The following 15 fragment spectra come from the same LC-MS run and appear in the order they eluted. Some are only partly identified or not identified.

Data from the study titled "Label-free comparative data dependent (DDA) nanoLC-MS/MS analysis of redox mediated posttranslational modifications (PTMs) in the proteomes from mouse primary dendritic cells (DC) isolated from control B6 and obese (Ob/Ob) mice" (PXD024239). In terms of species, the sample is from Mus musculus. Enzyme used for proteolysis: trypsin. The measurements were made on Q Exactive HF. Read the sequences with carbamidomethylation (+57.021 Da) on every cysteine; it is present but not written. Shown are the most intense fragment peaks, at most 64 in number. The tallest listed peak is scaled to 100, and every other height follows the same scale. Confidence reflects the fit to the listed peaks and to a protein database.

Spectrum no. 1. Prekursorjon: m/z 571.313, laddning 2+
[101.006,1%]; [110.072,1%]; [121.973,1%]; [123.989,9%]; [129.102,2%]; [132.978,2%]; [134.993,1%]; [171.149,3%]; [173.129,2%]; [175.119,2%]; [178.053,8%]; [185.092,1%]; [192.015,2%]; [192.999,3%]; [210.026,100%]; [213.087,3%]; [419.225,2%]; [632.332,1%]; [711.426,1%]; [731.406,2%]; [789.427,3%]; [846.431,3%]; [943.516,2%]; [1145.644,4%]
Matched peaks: 129.10: y_1-H2O; 171.15: a_2; 419.23: y_4; 632.33: y_6; 731.41: y_7; 846.43: y_8
ID: VVPDVNVSGQK (0.90)

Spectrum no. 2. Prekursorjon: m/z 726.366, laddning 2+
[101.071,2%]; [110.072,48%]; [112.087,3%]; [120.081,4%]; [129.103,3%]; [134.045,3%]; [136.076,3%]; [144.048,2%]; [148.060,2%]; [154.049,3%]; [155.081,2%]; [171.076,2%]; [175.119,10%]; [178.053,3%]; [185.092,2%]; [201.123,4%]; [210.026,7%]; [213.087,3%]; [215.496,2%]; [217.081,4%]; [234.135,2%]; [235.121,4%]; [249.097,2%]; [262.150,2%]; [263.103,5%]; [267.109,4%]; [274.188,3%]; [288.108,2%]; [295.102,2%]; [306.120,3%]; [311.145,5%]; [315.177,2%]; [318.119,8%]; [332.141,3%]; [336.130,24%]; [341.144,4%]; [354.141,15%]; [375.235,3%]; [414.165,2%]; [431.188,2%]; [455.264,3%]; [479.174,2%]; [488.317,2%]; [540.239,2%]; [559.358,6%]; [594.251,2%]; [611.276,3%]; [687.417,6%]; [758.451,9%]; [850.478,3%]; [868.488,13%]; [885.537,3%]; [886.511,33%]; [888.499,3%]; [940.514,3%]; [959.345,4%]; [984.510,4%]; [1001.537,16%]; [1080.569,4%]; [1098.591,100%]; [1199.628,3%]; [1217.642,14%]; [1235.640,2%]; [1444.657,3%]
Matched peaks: 101.07: Q immonium; 110.07: H immonium; 112.09: R-NH3 immonium; 175.12: y_1; 185.09: int(PD-CO); 201.12: int(LS); 213.09: int(PD); 217.08: b_2; 235.12: int(HP); 249.10: int(EH-H2O); 262.15: y_2; 267.11: int(EH); 336.13: b_3-H2O; 341.14: int(PDQ); 354.14: b_3; 375.24: y_3; 488.32: y_4; 540.24: int(PDQAQ); 559.36: y_5; 611.28: int(PDQAQA); 687.42: y_6; 758.45: y_7; 886.51: y_8; 984.51: y_9-NH3; 1001.54: y_9; 1098.59: y_10; 1217.64: y_11-H2O; 1235.64: y_11
ID: SEHPDQAQAILSR (0.99)

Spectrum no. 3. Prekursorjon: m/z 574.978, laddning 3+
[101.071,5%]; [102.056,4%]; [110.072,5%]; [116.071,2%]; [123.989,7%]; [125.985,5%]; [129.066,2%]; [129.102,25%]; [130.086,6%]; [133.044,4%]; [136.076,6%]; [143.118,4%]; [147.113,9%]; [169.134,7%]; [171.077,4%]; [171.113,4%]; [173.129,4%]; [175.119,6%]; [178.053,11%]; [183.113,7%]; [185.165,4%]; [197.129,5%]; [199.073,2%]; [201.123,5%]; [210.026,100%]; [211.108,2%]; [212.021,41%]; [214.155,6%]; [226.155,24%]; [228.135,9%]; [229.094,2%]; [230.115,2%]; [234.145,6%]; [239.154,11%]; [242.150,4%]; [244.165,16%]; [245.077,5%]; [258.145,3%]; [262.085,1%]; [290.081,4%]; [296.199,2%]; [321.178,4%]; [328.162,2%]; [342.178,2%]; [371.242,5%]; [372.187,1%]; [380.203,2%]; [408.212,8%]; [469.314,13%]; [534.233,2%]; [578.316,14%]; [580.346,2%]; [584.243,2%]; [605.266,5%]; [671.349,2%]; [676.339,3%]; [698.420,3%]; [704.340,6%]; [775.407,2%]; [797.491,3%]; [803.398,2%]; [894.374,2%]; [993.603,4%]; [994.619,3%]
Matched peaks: 101.07: Q immonium; 102.06: E immonium; 129.10: y_1-H2O; 130.09: y_1-NH3; 133.04: C(cam) immonium; 147.11: y_1; 211.11: b_2-NH3; 226.16: y_2-H2O; 228.14: b_2; 244.17: y_2; 342.18: b_3; 469.31: y_4; 580.35: y_5-NH3; 698.42: y_6; 797.49: y_7; 993.60: y_9
ID: LNNVCEPVVTQPKPK (0.90)

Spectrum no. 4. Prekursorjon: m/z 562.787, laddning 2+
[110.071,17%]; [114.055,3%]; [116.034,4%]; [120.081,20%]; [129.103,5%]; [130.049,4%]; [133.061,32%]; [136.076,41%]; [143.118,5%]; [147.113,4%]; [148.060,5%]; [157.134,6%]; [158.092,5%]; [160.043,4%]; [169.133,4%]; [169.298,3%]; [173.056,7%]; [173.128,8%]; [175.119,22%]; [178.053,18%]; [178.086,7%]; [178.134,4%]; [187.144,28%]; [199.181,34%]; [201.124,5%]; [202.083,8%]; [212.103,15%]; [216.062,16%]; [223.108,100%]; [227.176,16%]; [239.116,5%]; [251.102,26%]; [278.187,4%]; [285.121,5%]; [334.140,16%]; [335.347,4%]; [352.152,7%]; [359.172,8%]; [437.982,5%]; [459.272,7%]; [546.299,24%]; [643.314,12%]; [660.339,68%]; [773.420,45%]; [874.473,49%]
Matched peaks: 136.08: Y immonium; 158.09: y_1-NH3; 175.12: y_1; 202.08: int(NS); 223.11: a_2; 251.10: b_2; 334.14: b_3-H2O; 352.15: b_3; 459.27: y_4; 546.30: y_5; 643.31: y_6-NH3; 660.34: y_6; 773.42: y_7; 874.47: y_8
ID: SYTLNSNLGR (0.99)

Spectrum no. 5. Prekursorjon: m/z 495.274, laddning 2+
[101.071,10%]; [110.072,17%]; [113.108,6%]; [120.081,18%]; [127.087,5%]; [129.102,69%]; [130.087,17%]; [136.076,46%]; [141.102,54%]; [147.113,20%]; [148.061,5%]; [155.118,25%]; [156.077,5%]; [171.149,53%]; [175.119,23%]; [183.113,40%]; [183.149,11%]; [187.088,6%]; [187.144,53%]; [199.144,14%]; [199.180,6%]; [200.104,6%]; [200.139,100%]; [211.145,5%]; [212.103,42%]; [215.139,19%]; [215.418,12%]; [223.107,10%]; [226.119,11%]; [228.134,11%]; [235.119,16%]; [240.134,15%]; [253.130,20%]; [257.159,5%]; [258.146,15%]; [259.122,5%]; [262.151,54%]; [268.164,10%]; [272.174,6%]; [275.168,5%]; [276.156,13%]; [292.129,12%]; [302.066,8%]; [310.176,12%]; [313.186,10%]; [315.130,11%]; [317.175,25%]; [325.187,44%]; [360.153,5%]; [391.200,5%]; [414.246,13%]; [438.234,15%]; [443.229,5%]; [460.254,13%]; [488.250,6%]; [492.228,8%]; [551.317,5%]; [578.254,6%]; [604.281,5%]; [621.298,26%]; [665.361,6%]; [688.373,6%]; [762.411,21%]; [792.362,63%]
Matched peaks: 101.07: Q immonium; 129.10: y_1-H2O; 130.09: y_1-NH3; 136.08: Y immonium; 147.11: y_1; 200.14: a_2; 228.13: b_2; 257.16: y_2-H2O; 258.15: y_2-NH3; 275.17: y_2; 325.19: b_3; 438.23: y_3; 488.25: int(PNLY); 551.32: y_4; 665.36: y_5; 762.41: y_6
ID: NLPNLYQK (0.99)

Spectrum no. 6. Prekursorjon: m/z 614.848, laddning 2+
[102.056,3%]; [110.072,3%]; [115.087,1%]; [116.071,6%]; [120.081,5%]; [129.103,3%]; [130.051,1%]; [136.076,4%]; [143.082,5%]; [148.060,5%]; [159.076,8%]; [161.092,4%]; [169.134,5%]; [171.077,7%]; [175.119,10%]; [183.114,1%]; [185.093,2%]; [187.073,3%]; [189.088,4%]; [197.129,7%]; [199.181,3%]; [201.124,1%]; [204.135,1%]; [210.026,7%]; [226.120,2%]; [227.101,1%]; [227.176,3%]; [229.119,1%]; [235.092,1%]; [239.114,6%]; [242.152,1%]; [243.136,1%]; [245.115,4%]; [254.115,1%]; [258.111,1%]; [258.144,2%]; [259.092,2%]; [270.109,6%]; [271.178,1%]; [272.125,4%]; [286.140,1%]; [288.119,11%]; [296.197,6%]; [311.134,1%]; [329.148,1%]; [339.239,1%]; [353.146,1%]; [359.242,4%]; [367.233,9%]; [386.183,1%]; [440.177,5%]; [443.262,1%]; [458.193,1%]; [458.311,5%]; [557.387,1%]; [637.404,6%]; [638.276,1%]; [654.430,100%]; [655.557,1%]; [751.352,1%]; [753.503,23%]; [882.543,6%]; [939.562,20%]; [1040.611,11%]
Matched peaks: 102.06: E immonium; 159.08: int(TG); 161.09: a_2; 169.13: int(VP-CO); 171.08: b_2-H2O; 175.12: y_1; 187.07: int(GE); 189.09: b_2; 197.13: int(VP); 201.12: int(EV-CO); 229.12: int(EV); 270.11: int(TGE-H2O); 271.18: y_2-NH3; 272.13: b_3-H2O; 286.14: int(GEV); 288.12: int(TGE); 296.20: int(VPV); 329.15: b_4-H2O; 359.24: y_3; 367.23: int(PVVA); 458.19: b_5-H2O; 458.31: y_4; 557.39: y_5; 637.40: y_6-NH3; 654.43: y_6; 753.50: y_7; 882.54: y_8; 939.56: y_9; 1040.61: y_10
ID: STTGEVPVVAIR (0.99)

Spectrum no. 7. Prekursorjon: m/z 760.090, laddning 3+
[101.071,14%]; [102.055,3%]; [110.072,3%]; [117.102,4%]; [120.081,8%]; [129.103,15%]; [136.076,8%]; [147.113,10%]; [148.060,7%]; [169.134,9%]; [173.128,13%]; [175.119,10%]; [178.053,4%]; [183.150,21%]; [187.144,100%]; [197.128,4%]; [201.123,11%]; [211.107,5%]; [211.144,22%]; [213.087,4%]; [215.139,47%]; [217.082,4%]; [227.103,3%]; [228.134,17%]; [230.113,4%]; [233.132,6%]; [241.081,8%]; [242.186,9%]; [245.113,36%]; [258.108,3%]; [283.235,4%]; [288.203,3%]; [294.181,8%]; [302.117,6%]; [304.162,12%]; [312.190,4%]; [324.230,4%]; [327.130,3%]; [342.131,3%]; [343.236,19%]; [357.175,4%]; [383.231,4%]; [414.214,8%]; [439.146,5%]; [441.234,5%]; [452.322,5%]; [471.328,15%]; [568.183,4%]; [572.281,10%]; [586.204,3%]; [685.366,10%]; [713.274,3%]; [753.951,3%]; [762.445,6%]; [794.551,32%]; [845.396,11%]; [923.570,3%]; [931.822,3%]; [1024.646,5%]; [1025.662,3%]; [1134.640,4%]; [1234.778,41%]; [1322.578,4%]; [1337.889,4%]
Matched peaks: 101.07: Q immonium; 102.06: E immonium; 129.10: y_1-H2O; 147.11: y_1; 183.15: int(PL-CO); 187.14: a_2; 197.13: b_2-H2O; 211.14: int(PL); 215.14: b_2; 217.08: int(DT); 227.10: int(EP); 228.13: int(VQ); 230.11: int(TQ); 242.19: int(IK); 258.11: int(QE); 294.18: int(PLT-H2O); 312.19: int(PLT); 324.23: int(PII); 343.24: y_3; 357.18: int(VQE); 441.23: int(PLTE); 452.32: int(PIIK); 471.33: y_4; 794.55: y_7; 1024.65: y_9; 1234.78: y_11
ID: TIVQEEDTQPLTEPIIKPVK (0.90)

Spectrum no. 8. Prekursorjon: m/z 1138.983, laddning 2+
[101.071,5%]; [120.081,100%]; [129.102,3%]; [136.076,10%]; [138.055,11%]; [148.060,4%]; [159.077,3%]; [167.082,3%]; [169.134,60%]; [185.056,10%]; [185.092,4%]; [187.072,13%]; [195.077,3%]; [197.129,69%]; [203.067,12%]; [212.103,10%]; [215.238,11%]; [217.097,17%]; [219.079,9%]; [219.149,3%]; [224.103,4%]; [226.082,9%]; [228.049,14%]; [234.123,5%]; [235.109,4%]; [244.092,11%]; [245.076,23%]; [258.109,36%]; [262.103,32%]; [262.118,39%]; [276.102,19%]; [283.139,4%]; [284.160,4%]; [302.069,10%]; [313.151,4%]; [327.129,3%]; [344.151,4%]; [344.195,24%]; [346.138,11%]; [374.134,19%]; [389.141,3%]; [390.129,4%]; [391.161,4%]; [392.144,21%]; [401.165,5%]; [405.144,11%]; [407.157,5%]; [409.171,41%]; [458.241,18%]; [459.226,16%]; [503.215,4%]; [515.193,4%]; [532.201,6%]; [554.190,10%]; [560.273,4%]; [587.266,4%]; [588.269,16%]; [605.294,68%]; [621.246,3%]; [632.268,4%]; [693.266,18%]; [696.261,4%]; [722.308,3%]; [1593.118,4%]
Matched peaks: 101.07: Q immonium; 120.08: F immonium; 136.08: Y immonium; 148.06: y_1; 159.08: a_2; 167.08: int(SP-H2O); 169.13: int(PV-CO); 185.09: int(SP); 187.07: b_2; 197.13: int(PV); 219.08: int(AM(+15.99)); 234.12: int(FN-CO); 244.09: y_2-H2O; 245.08: y_2-NH3; 258.11: b_3; 262.10: y_2; 262.12: int(FN); 276.10: int(M(+15.99)Q); 284.16: int(SPV); 344.20: int(PVF); 346.14: int(NSGS); 391.16: y_3-H2O; 392.14: y_3-NH3; 405.14: b_4; 407.16: int(QYD); 409.17: y_3; 458.24: int(PVFN); 515.19: b_5-H2O; 554.19: int(M(+15.99)QYD); 588.27: y_5-NH3; 605.29: y_5; 632.27: b_6-CH4SO; 696.26: b_6
ID: GEAM(+15.99)QYDLSTTGGNSGSPVFNE (0.90)

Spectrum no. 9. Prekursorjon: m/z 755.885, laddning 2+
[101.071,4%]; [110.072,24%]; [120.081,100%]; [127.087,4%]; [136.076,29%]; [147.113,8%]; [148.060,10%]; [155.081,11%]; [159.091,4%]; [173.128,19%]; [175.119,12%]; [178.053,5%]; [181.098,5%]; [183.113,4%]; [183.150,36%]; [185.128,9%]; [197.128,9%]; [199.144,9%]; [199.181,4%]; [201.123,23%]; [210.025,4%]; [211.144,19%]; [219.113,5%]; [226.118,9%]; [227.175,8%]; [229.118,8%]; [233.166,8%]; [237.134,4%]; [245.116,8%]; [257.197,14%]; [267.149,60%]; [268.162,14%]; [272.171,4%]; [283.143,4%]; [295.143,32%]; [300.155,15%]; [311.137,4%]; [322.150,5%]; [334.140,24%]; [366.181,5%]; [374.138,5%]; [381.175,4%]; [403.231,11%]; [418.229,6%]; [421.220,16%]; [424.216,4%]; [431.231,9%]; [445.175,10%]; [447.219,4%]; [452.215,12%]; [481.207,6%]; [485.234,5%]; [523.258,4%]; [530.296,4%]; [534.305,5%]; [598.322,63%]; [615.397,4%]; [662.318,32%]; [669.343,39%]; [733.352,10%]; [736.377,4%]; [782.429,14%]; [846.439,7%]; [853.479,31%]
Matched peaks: 120.08: F immonium; 147.11: y_1; 201.12: y_2-NH3; 267.15: a_2; 295.14: b_2; 300.16: int(ADI); 334.14: int(FAD); 366.18: b_3; 374.14: int(PM(+15.99)E); 418.23: y_4; 445.18: int(APM(+15.99)E); 481.21: b_4; 598.32: y_6-CH4SO; 662.32: y_6; 733.35: y_7; 846.44: y_8; 853.48: y_9-CH4SO
ID: FFADIALAPM(+15.99)EAAK (0.99)

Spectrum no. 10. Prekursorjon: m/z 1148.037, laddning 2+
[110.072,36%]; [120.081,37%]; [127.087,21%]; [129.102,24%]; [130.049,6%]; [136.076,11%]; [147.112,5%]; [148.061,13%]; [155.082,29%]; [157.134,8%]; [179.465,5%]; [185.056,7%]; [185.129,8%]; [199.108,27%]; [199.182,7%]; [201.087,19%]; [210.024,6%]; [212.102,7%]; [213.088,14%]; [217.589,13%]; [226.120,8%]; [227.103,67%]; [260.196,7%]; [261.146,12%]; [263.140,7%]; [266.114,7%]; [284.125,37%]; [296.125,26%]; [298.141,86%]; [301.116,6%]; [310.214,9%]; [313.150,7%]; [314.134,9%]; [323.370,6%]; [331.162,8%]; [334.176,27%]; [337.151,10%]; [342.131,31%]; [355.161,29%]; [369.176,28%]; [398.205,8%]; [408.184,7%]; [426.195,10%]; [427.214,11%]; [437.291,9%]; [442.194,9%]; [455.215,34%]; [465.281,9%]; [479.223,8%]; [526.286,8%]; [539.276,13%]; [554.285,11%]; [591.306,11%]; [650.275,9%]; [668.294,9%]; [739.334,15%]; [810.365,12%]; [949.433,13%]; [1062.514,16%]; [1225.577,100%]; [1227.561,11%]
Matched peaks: 120.08: F immonium; 130.05: y_1-H2O; 136.08: Y immonium; 148.06: y_1; 199.11: b_2-NH3; 226.12: int(AGP); 261.15: y_2; 266.11: int(GPE-H2O); 284.13: int(GPE); 298.14: int(PEA); 313.15: b_3-H2O; 314.13: b_3-NH3; 331.16: b_3; 355.16: int(AGPE); 369.18: int(PEAA); 442.19: int(PDTAG); 949.43: b_8; 1062.51: b_9; 1225.58: b_10
ID: KSDLFQDDLYPDTAGPEAALE (0.90)

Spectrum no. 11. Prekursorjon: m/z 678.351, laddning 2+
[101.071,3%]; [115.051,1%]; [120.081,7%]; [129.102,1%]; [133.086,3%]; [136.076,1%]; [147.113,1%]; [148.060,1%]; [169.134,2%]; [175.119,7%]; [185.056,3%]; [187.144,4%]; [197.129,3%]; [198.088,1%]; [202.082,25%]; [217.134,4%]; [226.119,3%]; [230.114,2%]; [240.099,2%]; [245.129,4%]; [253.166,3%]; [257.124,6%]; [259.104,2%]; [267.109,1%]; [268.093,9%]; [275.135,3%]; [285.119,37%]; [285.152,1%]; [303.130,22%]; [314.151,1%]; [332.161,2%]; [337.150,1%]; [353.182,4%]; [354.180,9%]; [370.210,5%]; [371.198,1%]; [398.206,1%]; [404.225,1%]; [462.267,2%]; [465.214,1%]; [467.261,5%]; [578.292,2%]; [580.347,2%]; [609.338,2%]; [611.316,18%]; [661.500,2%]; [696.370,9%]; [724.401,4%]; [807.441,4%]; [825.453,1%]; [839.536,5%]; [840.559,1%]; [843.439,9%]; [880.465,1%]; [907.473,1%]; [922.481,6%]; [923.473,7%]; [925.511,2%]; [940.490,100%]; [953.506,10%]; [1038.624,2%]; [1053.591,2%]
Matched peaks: 120.08: F immonium; 175.12: y_1; 185.06: b_2-NH3; 202.08: b_2; 217.13: int(PF-CO); 245.13: int(PF); 275.14: a_3; 285.12: b_3-H2O; 303.13: b_3; 314.15: int(PFS-H2O); 332.16: int(PFS); 398.21: b_4-H2O; 462.27: y_4; 609.34: y_5; 696.37: y_6; 843.44: y_7; 922.48: y_8-H2O; 923.47: y_8-NH3; 940.49: y_8
ID: SNTLPFSFSSLR (0.99)

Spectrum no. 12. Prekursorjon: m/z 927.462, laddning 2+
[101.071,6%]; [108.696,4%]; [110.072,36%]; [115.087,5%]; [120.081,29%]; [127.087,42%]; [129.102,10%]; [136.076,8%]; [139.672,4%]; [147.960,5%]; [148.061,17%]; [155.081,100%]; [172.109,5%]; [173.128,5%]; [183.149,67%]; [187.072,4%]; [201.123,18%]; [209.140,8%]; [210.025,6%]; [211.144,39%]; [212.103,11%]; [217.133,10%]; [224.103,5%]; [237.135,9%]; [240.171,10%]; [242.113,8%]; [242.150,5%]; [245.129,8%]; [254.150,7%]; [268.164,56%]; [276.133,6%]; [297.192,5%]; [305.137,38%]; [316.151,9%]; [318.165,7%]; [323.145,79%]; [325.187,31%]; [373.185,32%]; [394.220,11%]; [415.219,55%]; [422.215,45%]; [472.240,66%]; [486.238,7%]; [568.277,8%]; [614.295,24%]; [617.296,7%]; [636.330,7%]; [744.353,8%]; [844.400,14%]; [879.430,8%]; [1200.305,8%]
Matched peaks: 101.07: Q immonium; 110.07: H immonium; 120.08: F immonium; 148.06: y_1; 187.07: y_2-H2O; 224.10: int(PGS-H2O); 242.11: int(PGS); 254.15: int(VPG); 268.16: int(GPL); 305.14: b_3-H2O; 318.17: y_3; 323.15: b_3; 325.19: int(GPLG); 373.19: int(PFQ); 394.22: a_4; 415.22: y_4; 422.22: b_4; 472.24: y_5; 486.24: int(PGSPF); 614.30: int(PGSPFQ)
ID: GQHVPGSPFQFTVGPLGE (0.90)

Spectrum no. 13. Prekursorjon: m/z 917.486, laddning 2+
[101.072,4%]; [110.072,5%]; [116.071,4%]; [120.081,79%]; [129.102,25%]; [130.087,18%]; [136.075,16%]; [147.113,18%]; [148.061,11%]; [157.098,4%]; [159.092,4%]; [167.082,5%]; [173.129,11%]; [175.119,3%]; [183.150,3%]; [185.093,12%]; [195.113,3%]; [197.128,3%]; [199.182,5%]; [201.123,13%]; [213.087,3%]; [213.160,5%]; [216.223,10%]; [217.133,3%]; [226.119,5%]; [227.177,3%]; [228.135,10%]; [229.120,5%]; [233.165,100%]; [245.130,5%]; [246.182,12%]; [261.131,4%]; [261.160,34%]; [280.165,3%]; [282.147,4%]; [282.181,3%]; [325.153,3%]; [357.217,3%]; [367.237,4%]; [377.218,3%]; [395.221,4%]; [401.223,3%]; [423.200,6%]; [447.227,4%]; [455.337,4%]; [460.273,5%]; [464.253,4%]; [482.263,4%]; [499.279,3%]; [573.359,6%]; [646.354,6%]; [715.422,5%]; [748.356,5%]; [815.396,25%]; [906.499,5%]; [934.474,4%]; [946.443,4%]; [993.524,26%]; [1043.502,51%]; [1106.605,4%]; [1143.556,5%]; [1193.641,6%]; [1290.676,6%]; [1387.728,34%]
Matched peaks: 120.08: F immonium; 129.10: y_1-H2O; 130.09: y_1-NH3; 147.11: y_1; 157.10: int(PS-CO); 167.08: int(PS-H2O); 173.13: int(SI-CO); 185.09: int(PS); 195.11: int(PP); 201.12: int(SI); 213.09: int(DP); 229.12: int(DL); 233.17: a_2; 246.18: y_2; 261.16: b_2; 282.15: int(PPS); 447.23: b_4; 460.27: y_4; 482.26: int(PPSIS); 573.36: y_5; 906.50: y_8; 993.52: y_9; 1106.61: y_10; 1193.64: y_11; 1290.68: y_12; 1387.73: y_13
ID: FIADPPSISAFDLDVVK (0.99)

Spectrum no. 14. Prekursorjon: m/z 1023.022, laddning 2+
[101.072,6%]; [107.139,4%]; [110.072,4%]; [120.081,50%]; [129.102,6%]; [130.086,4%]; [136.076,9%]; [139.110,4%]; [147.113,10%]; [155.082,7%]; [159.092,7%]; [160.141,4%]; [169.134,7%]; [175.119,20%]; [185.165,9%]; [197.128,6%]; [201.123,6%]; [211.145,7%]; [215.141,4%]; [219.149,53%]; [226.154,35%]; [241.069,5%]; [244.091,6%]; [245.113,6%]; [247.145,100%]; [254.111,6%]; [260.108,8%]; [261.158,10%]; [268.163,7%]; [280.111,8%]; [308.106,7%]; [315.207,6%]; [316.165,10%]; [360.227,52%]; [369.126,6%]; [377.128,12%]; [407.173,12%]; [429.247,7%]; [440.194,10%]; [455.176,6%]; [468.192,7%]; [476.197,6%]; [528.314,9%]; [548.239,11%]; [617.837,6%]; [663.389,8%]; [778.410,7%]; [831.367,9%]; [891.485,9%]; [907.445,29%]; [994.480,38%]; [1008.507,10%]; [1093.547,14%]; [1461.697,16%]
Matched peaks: 120.08: F immonium; 129.10: y_1-H2O; 130.09: y_1-NH3; 147.11: y_1; 219.15: a_2; 244.09: int(EN); 247.15: b_2; 261.16: int(FL); 280.11: int(CF-CO); 308.11: int(CF); 360.23: b_3; 407.17: int(VCF); 907.45: y_8; 994.48: y_9; 1093.55: y_10
ID: VFLVCFSVVSPSSFENVK (0.80)

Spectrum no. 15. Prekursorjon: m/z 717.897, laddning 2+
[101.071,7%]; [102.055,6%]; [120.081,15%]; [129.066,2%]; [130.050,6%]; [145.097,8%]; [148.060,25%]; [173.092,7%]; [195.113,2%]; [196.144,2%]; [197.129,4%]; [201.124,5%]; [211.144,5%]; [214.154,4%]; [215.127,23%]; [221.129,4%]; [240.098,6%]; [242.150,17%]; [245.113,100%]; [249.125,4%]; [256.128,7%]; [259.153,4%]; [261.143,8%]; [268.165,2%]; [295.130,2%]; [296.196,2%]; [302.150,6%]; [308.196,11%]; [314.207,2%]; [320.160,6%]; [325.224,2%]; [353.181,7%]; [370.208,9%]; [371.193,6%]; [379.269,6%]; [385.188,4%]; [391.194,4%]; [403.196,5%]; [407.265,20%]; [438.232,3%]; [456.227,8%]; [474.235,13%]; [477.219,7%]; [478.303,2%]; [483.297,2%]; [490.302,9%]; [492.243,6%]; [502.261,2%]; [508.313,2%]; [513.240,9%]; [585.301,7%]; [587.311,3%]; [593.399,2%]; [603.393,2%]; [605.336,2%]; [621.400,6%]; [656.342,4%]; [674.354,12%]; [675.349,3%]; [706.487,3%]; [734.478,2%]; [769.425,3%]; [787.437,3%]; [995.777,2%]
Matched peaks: 101.07: Q immonium; 102.06: E immonium; 120.08: F immonium; 130.05: y_1-H2O; 145.10: a_2; 148.06: y_1; 173.09: b_2; 256.13: b_3-H2O; 261.14: y_2; 296.20: int(ISI-H2O); 302.15: int(ATF-H2O); 314.21: int(ISI); 320.16: int(ATF); 370.21: int(LQQ); 371.19: y_3-H2O; 391.19: int(ATFA); 403.20: b_4-H2O; 474.24: b_5-H2O; 492.24: b_5; 587.31: b_6-H2O; 605.34: b_6; 674.35: b_7-H2O; 787.44: b_8-H2O
ID: TATFAISILQQIE (0.60); else TATFAISILQQLE (0.25)
Leucine and isoleucine cannot be told apart here.